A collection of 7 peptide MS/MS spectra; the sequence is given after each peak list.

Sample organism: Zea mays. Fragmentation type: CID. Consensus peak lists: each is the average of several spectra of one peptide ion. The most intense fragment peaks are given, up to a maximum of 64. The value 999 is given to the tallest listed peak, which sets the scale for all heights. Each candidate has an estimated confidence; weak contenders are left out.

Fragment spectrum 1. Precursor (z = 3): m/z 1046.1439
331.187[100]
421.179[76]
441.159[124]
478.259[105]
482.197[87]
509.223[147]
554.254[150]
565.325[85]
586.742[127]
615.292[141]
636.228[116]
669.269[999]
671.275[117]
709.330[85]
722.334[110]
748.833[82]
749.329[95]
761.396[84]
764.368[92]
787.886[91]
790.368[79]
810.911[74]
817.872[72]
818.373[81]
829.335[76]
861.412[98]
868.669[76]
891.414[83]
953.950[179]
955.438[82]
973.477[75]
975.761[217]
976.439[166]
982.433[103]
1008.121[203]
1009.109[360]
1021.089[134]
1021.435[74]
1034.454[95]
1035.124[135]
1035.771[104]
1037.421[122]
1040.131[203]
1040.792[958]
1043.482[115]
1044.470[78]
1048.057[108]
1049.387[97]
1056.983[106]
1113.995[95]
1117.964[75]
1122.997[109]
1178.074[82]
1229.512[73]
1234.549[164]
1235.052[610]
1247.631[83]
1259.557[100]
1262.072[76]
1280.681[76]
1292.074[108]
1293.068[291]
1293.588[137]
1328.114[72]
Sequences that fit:
  NPNDLDPQMFEGVTHVIC[+57.0215]C[+57.0215]TGTTAFPSK, 90%
Modifications: carbamidomethylation on C18 and carbamidomethylation on C19 | Molecular formula: C134H206N36O45S3
Peak annotations:
331.187[100] (y3)
421.179[76] (?)
441.159[124] (b4)
478.259[105] (y4)
482.197[87] (?)
509.223[147] (?)
554.254[150] (b5)
565.325[85] (?)
586.742[127] (?)
615.292[141] (?)
636.228[116] (?)
669.269[999] (b6)
671.275[117] (?)
709.330[85] (?)
722.334[110] (?)
748.833[82] (?)
749.329[95] (b7-NH3)
761.396[84] (?)
764.368[92] (?)
787.886[91] (?)
790.368[79] (y8-H2O)
810.911[74] (?)
817.872[72] (?)
818.373[81] (?)
829.335[76] (?)
861.412[98] (?)
868.669[76] (?)
891.414[83] (y9-H2O)
953.950[179] (?)
955.438[82] (?)
973.477[75] (?)
975.761[217] (y26^3+)
976.439[166] (?)
982.433[103] (?)
1008.121[203] (y27^3+)
1009.109[360] (?)
1021.089[134] (?)
1021.435[74] (?)
1034.454[95] (b18^2+)
1035.124[135] (?)
1035.771[104] (?)
1037.421[122] (?)
1040.131[203] (p-H2O^3+)
1040.792[958] (?)
1043.482[115] (?)
1044.470[78] (?)
1048.057[108] (?)
1049.387[97] (?)
1056.983[106] (?)
1113.995[95] (?)
1117.964[75] (?)
1122.997[109] (?)
1178.074[82] (?)
1229.512[73] (y11)
1234.549[164] (y22^2+)
1235.052[610] (b22-H2O^2+)
1247.631[83] (?)
1259.557[100] (?)
1262.072[76] (?)
1280.681[76] (?)
1292.074[108] (y23^2+)
1293.068[291] (?)
1293.588[137] (?)
1328.114[72] (?)

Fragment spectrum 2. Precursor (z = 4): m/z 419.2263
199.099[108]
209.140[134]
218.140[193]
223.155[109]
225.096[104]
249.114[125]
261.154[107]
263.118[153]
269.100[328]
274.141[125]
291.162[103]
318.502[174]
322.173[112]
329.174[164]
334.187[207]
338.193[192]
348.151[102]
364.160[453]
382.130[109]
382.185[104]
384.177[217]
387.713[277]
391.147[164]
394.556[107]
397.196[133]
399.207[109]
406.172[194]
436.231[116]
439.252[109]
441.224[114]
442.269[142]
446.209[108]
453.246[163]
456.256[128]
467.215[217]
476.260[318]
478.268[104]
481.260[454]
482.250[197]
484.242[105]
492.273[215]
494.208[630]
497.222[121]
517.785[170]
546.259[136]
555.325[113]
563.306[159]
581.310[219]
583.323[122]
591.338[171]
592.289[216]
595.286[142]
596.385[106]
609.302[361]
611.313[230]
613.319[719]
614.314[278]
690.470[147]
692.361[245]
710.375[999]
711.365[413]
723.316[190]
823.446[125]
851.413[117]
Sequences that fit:
  MHPAGPFLIPHESLK, 90%
Modifications: none | Molecular formula: C78H120N20O19S
Peak annotations:
199.099[108] (?)
209.140[134] (?)
218.140[193] (?)
223.155[109] (?)
225.096[104] (?)
249.114[125] (?)
261.154[107] (?)
263.118[153] (?)
269.100[328] (b2)
274.141[125] (?)
291.162[103] (?)
318.502[174] (?)
322.173[112] (?)
329.174[164] (?)
334.187[207] (?)
338.193[192] (?)
348.151[102] (b3-H2O)
364.160[453] (internal-PHE)
382.130[109] (?)
382.185[104] (?)
384.177[217] (?)
387.713[277] (?)
391.147[164] (?)
394.556[107] (?)
397.196[133] (?)
399.207[109] (?)
406.172[194] (?)
436.231[116] (?)
439.252[109] (?)
441.224[114] (?)
442.269[142] (?)
446.209[108] (?)
453.246[163] (?)
456.256[128] (?)
467.215[217] (internal-HESL)
476.260[318] (y4)
478.268[104] (?)
481.260[454] (?)
482.250[197] (?)
484.242[105] (?)
492.273[215] (?)
494.208[630] (b5)
497.222[121] (?)
517.785[170] (?)
546.259[136] (?)
555.325[113] (?)
563.306[159] (?)
581.310[219] (?)
583.323[122] (?)
591.338[171] (?)
592.289[216] (?)
595.286[142] (?)
596.385[106] (?)
609.302[361] (?)
611.313[230] (?)
613.319[719] (y5)
614.314[278] (y5 isotope)
690.470[147] (?)
692.361[245] (y6-H2O)
710.375[999] (y6)
711.365[413] (?)
723.316[190] (?)
823.446[125] (y7)
851.413[117] (b8)

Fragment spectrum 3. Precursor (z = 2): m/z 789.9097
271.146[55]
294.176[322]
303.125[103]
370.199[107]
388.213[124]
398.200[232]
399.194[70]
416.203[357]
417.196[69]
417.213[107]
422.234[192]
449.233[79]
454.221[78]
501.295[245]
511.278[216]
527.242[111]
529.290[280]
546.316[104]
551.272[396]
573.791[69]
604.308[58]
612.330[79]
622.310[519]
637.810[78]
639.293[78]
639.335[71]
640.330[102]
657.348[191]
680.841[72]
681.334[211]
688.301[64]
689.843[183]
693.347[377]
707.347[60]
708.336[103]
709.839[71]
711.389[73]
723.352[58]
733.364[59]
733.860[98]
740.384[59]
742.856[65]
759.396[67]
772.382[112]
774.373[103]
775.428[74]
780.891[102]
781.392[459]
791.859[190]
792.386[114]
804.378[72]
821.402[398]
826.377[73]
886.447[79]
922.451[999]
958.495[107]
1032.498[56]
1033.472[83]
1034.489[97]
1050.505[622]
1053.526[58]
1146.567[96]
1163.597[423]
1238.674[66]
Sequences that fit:
  LSSQLQTQAAEQFK, 99%
Modifications: none | Molecular formula: C68H111N19O24
Peak annotations:
271.146[55] (?)
294.176[322] (y2)
303.125[103] (internal-SSQ)
370.199[107] (internal-QLQ)
388.213[124] (a4)
398.200[232] (b4-H2O)
399.194[70] (?)
416.203[357] (b4)
417.196[69] (?)
417.213[107] (b4 isotope)
422.234[192] (y3)
449.233[79] (?)
454.221[78] (?)
501.295[245] (a5)
511.278[216] (b5-H2O)
527.242[111] (?)
529.290[280] (b5)
546.316[104] (?)
551.272[396] (y4)
573.791[69] (y10-NH3^2+)
604.308[58] (y5-H2O)
612.330[79] (?)
622.310[519] (y5)
637.810[78] (y11-NH3^2+)
639.293[78] (?)
639.335[71] (b6-H2O)
640.330[102] (?)
657.348[191] (b6)
680.841[72] (y12-H2O^2+)
681.334[211] (y12-NH3^2+)
688.301[64] (?)
689.843[183] (y12^2+)
693.347[377] (y6)
707.347[60] (?)
708.336[103] (?)
709.839[71] (?)
711.389[73] (?)
723.352[58] (?)
733.364[59] (y13^2+)
733.860[98] (y13^2+ isotope)
740.384[59] (b7-H2O)
742.856[65] (?)
759.396[67] (?)
772.382[112] (?)
774.373[103] (?)
775.428[74] (?)
780.891[102] (p-H2O^2+)
781.392[459] (p-NH3^2+)
791.859[190] (?)
792.386[114] (?)
804.378[72] (y7-NH3)
821.402[398] (y7)
826.377[73] (?)
886.447[79] (b8)
922.451[999] (y8)
958.495[107] (?)
1032.498[56] (y9-H2O)
1033.472[83] (y9-NH3)
1034.489[97] (y9-NH3 isotope)
1050.505[622] (y9)
1053.526[58] (?)
1146.567[96] (y10-NH3)
1163.597[423] (y10)
1238.674[66] (?)

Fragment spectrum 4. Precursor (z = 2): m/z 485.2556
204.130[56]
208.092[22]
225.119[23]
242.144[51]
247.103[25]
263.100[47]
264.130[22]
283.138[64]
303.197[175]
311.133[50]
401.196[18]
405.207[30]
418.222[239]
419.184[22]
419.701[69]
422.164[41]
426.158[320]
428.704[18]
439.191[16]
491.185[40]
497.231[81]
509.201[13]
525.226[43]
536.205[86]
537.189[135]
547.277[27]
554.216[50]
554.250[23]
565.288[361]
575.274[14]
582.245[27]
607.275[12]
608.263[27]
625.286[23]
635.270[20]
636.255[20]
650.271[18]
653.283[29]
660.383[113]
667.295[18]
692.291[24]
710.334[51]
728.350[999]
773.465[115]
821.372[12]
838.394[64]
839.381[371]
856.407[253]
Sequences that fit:
  LQYFDVGK, 99%
Modifications: none | Molecular formula: C46H68N10O13
Peak annotations:
204.130[56] (y2)
208.092[22] (?)
225.119[23] (b2-NH3)
242.144[51] (b2)
247.103[25] (?)
263.100[47] (internal-FD)
264.130[22] (?)
283.138[64] (internal-YF-CO)
303.197[175] (y3)
311.133[50] (internal-YF)
401.196[18] (y4-NH3)
405.207[30] (b3)
418.222[239] (y4)
419.184[22] (internal-FDVG)
419.701[69] (y7-H2O^2+)
422.164[41] (?)
426.158[320] (internal-YFD)
428.704[18] (y7^2+)
439.191[16] (internal-QYF)
491.185[40] (?)
497.231[81] (?)
509.201[13] (?)
525.226[43] (internal-YFDV)
536.205[86] (?)
537.189[135] (?)
547.277[27] (y5-H2O)
554.216[50] (internal-QYFD)
554.250[23] (?)
565.288[361] (y5)
575.274[14] (?)
582.245[27] (?)
607.275[12] (?)
608.263[27] (?)
625.286[23] (?)
635.270[20] (?)
636.255[20] (?)
650.271[18] (b5-NH3)
653.283[29] (?)
660.383[113] (?)
667.295[18] (b5)
692.291[24] (?)
710.334[51] (y6-H2O)
728.350[999] (y6)
773.465[115] (?)
821.372[12] (?)
838.394[64] (y7-H2O)
839.381[371] (y7-NH3)
856.407[253] (y7)

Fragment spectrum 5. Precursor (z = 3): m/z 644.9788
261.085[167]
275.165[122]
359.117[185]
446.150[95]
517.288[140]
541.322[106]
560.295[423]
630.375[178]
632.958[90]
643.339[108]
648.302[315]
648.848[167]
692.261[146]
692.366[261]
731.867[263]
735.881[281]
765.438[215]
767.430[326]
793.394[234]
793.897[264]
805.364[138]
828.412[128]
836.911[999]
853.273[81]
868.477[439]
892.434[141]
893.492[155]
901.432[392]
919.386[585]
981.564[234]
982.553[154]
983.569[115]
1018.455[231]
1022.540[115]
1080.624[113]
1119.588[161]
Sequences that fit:
  MESDSSSEVITHIEIQK, 99%
Modifications: none | Molecular formula: C80H133N21O32S
Peak annotations:
261.085[167] (b2)
275.165[122] (y2)
359.117[185] (?)
446.150[95] (?)
517.288[140] (y4)
541.322[106] (?)
560.295[423] (?)
630.375[178] (y5)
632.958[90] (?)
643.339[108] (?)
648.302[315] (?)
648.848[167] (y11^2+)
692.261[146] (?)
692.366[261] (y12^2+)
731.867[263] (?)
735.881[281] (y13^2+)
765.438[215] (?)
767.430[326] (y6)
793.394[234] (y14^2+)
793.897[264] (y14^2+ isotope)
805.364[138] (?)
828.412[128] (?)
836.911[999] (y15^2+)
853.273[81] (b8)
868.477[439] (y7)
892.434[141] (y16-H2O^2+)
893.492[155] (?)
901.432[392] (y16^2+)
919.386[585] (?)
981.564[234] (y8)
982.553[154] (y8 isotope)
983.569[115] (y8 2nd isotope)
1018.455[231] (?)
1022.540[115] (?)
1080.624[113] (y9)
1119.588[161] (?)

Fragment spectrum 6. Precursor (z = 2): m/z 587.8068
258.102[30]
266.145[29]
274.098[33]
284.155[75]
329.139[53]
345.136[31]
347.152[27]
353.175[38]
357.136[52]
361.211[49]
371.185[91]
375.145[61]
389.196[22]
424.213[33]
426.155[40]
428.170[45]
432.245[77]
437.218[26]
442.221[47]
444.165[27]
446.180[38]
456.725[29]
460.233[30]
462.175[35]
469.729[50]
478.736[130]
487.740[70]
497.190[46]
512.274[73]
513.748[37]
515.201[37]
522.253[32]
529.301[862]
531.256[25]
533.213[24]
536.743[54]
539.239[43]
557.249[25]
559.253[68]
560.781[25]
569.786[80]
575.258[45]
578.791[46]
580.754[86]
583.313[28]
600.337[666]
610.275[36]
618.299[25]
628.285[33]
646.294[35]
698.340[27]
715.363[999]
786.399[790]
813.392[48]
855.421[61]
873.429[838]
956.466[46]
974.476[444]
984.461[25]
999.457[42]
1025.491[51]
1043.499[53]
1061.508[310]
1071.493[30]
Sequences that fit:
  LSTSADAPASVR, 99%
Modifications: none | Molecular formula: C48H83N15O19
Peak annotations:
258.102[30] (internal-ADA)
266.145[29] (?)
274.098[33] (internal-SAD)
284.155[75] (b3-H2O)
329.139[53] (?)
345.136[31] (internal-SADA)
347.152[27] (internal-STSA)
353.175[38] (?)
357.136[52] (?)
361.211[49] (y3)
371.185[91] (b4-H2O)
375.145[61] (internal-TSAD)
389.196[22] (b4)
424.213[33] (?)
426.155[40] (?)
428.170[45] (?)
432.245[77] (y4)
437.218[26] (y9^2+)
442.221[47] (b5-H2O)
444.165[27] (?)
446.180[38] (?)
456.725[29] (?)
460.233[30] (b5)
462.175[35] (?)
469.729[50] (?)
478.736[130] (y10-H2O^2+)
487.740[70] (y10^2+)
497.190[46] (?)
512.274[73] (y5-NH3)
513.748[37] (?)
515.201[37] (?)
522.253[32] (y11-H2O^2+)
529.301[862] (y5)
531.256[25] (y11^2+)
533.213[24] (?)
536.743[54] (?)
539.239[43] (?)
557.249[25] (b6-H2O)
559.253[68] (?)
560.781[25] (?)
569.786[80] (?)
575.258[45] (b6)
578.791[46] (p-H2O^2+)
580.754[86] (?)
583.313[28] (y6-NH3)
600.337[666] (y6)
610.275[36] (?)
618.299[25] (a7)
628.285[33] (b7-H2O)
646.294[35] (b7)
698.340[27] (y7-NH3)
715.363[999] (y7)
786.399[790] (y8)
813.392[48] (?)
855.421[61] (y9-H2O)
873.429[838] (y9)
956.466[46] (y10-H2O)
974.476[444] (y10)
984.461[25] (?)
999.457[42] (?)
1025.491[51] (?)
1043.499[53] (y11-H2O)
1061.508[310] (y11)
1071.493[30] (?)

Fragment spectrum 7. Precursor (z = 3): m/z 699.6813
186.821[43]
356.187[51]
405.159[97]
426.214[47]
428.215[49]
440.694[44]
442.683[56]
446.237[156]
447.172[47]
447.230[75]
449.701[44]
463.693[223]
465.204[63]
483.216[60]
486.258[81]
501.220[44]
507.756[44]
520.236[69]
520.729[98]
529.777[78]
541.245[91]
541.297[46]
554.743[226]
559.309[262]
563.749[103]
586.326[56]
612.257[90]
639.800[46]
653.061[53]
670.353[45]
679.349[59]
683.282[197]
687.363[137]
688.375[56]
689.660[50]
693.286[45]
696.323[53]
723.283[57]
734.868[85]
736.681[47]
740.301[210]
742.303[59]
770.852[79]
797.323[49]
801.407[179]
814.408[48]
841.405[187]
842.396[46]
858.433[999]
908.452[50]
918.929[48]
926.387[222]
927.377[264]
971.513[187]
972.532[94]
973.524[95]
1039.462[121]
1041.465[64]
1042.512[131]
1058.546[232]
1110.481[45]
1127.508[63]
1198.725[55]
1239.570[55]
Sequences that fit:
  MHNTQAGWLSLGNQLN[+0.9840]GVR, 99%
Modifications: deamidation on N16 | Molecular formula: C89H141N29O28S
Peak annotations:
186.821[43] (?)
356.187[51] (internal-NQL)
405.159[97] (?)
426.214[47] (?)
428.215[49] (y4-H2O)
440.694[44] (?)
442.683[56] (?)
446.237[156] (y4)
447.172[47] (?)
447.230[75] (?)
449.701[44] (?)
463.693[223] (b8^2+)
465.204[63] (?)
483.216[60] (?)
486.258[81] (y9^2+)
501.220[44] (?)
507.756[44] (?)
520.236[69] (b9^2+)
520.729[98] (?)
529.777[78] (y10^2+)
541.245[91] (?)
541.297[46] (?)
554.743[226] (b10-H2O^2+)
559.309[262] (y5)
563.749[103] (b10^2+)
586.326[56] (y11^2+)
612.257[90] (b5)
639.800[46] (b12-H2O^2+)
653.061[53] (?)
670.353[45] (y6-NH3)
679.349[59] (y12^2+)
683.282[197] (b6)
687.363[137] (y6)
688.375[56] (y6 isotope)
689.660[50] (?)
693.286[45] (?)
696.323[53] (?)
723.283[57] (b7-NH3)
734.868[85] (y14-NH3^2+)
736.681[47] (?)
740.301[210] (b7)
742.303[59] (?)
770.852[79] (?)
797.323[49] (?)
801.407[179] (y7)
814.408[48] (?)
841.405[187] (y8-NH3)
842.396[46] (y8-NH3 isotope)
858.433[999] (y8)
908.452[50] (?)
918.929[48] (?)
926.387[222] (b8)
927.377[264] (?)
971.513[187] (y9)
972.532[94] (y9 isotope)
973.524[95] (y9 2nd isotope)
1039.462[121] (b9)
1041.465[64] (?)
1042.512[131] (?)
1058.546[232] (y10)
1110.481[45] (?)
1127.508[63] (?)
1198.725[55] (?)
1239.570[55] (b11)